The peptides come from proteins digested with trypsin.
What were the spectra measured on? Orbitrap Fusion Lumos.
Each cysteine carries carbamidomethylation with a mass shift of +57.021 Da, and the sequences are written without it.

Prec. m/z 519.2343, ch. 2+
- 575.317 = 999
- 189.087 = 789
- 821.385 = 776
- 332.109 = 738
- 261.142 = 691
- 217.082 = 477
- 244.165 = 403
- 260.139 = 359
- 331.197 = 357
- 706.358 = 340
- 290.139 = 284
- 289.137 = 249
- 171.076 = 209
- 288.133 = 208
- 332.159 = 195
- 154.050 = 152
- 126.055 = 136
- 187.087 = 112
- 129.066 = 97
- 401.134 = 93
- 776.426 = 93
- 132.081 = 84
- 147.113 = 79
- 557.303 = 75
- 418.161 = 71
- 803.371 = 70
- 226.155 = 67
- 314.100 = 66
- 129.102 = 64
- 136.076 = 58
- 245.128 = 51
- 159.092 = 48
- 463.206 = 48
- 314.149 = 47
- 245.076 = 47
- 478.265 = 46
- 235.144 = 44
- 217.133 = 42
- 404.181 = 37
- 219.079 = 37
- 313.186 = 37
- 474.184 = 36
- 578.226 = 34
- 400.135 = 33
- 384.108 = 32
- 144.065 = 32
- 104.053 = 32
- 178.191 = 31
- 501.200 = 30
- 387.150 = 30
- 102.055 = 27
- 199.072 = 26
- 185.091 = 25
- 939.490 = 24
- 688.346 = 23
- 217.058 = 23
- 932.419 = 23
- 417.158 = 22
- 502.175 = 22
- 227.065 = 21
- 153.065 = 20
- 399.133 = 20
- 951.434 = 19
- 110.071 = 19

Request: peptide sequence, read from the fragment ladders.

Precursor m/z 519.2343, charge 2+, neutral mass 1036.454 Da.

y ladder as read from the C-terminus, with water plus a proton (19.018) as the base:
y1 147.113: +128.095 = K
y2 244.165: +97.052 = P
y3 331.197: +87.032 = S
y4 478.265: +147.068 = F
y5 575.317: +97.052 = P
y6 706.358: +131.041 = M
y7 821.385: +115.027 = D
The whole peptide (MH+) lies 216.08 above the last y ion, matching a gap that fits D + T, or E + S (order open)

b ladder as read from the N-terminus, with a proton (1.007) as the base:
b2 217.082: +216.075 = a gap that fits D + T, or E + S (order open)
b3 332.109: +115.027 = D

Reading, N- to C-terminus: <gap 216.075>DMPFSPK (unresolved stretches are given as masses).

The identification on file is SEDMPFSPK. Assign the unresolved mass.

216.075: SE, 216.075 by calculation
Whole peptide: calculated 1036.454 Da, measured 1036.454.

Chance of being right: 0.99
Peak annotations:
147.113  y(1) +K
244.165  y(2) +P
331.197  y(3) +S
478.265  y(4) +F
575.317  y(5) +P
706.358  y(6) +M
821.385  y(7) +D
217.082  b(2) +SE
332.109  b(3) +D
129.102  y(1)-H2O
226.155  y(2)-H2O
313.186  y(3)-H2O
557.303  y(5)-H2O
688.346  y(6)-H2O
803.371  y(7)-H2O
932.419  y(8)-H2O
199.072  b(2)-H2O
314.100  b(3)-H2O
189.087  a(2)
185.091  internal SP
217.133  internal PF-CO
227.065  internal ED-H2O
245.076  internal ED
245.128  internal PF
314.149  internal PFS-H2O
332.159  internal PFS
102.055  immonium E
104.053  immonium M